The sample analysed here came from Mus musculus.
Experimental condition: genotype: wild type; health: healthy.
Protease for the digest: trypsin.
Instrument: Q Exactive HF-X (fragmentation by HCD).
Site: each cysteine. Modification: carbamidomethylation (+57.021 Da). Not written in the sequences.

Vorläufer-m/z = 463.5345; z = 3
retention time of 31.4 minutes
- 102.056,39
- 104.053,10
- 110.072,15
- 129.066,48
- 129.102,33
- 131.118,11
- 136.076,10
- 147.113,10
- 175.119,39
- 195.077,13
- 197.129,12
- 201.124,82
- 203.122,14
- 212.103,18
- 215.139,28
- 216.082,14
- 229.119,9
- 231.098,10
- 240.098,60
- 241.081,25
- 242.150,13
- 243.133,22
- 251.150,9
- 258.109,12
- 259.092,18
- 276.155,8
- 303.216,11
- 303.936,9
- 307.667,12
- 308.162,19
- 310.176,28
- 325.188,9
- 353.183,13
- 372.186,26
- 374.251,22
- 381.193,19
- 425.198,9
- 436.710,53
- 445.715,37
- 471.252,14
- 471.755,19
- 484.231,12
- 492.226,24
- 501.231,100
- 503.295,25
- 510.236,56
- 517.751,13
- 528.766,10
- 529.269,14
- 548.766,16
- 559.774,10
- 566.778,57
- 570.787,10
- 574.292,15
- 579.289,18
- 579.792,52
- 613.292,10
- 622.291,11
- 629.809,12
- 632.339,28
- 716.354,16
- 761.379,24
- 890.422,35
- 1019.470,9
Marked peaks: -
Call: unknown
Observed mass: 1387.582 Da